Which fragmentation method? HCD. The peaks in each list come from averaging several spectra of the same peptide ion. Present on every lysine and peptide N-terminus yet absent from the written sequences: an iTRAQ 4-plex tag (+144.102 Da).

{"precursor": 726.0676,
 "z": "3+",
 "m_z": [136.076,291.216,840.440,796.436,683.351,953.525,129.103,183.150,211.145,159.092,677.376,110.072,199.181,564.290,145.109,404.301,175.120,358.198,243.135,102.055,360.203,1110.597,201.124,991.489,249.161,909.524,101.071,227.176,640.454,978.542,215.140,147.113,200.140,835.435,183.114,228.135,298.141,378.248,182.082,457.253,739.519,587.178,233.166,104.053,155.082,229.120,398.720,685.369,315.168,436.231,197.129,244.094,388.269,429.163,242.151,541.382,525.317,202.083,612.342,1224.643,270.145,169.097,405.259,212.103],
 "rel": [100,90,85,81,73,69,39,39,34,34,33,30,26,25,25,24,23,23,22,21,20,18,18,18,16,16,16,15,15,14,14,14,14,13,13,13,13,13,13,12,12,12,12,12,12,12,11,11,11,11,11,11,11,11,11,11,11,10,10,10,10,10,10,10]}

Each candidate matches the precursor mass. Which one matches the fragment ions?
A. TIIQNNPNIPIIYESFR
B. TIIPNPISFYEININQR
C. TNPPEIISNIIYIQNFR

Best fit: C

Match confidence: confident
Fragment ions: 175.120 [y1], 436.231 [y3], 564.290 [y4], 677.376 [y5], 840.440 [y6], 953.525 [y7], 360.203 [b2], 457.253 [b3], 683.351 [b5], 796.436 [b6], 909.524 [b7], 1110.597 [b9], 978.542 [b8-H2O], 315.168 [internal ISN], 101.071 [immonium Q], 102.055 [immonium E], 136.076 [immonium Y], 145.109 [cleaved tag]